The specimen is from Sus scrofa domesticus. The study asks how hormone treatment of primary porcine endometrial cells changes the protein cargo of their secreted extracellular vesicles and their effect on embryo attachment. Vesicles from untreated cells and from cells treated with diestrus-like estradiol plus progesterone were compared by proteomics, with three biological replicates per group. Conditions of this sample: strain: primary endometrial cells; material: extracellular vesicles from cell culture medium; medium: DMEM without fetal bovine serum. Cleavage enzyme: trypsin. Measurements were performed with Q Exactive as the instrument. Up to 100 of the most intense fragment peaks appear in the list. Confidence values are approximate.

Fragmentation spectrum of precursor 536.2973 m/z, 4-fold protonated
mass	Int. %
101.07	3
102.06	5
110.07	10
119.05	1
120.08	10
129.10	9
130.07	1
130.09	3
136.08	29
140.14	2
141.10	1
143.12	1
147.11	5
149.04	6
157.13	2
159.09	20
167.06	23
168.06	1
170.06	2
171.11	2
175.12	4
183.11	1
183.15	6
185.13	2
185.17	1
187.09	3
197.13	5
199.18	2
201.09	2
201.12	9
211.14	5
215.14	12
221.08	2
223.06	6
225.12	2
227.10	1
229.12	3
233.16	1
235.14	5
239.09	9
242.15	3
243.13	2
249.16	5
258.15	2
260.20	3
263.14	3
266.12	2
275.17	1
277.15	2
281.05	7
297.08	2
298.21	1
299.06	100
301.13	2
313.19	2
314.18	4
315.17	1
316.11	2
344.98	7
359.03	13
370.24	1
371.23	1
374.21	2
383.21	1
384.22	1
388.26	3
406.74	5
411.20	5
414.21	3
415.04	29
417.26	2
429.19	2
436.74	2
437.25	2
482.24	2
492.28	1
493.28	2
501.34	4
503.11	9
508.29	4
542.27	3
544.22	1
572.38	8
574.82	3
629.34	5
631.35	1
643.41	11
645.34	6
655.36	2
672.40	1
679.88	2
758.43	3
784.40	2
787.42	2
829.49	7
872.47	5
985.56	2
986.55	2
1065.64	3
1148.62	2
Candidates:
1) LYHQLEPLYLNLHAYVR (0.90)
Chemical formula: C102H152N26O25; Share of listed intensity explained: 19%; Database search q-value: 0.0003; Observed mass: 2141.160 Da
Annotated peaks: 101.07 is Imm-Q, 102.06 is Imm-E, 110.07 is Imm-H, 136.08 is Imm-Y, 175.12 is y1+, 249.16 is a2+, 277.15 is b2+, 414.21 is b3+, 436.74 is y7++, 437.25 is y3+, 493.28 is y8++, 508.29 is y4+, 542.27 is b4+, 574.82 is y9++, 631.35 is y10++, 645.34 is y5+, 655.36 is b5+, 679.88 is y11++, 758.43 is y6+, 784.40 is b6+, 872.47 is y7+, 985.56 is y8+, 1148.62 is y9+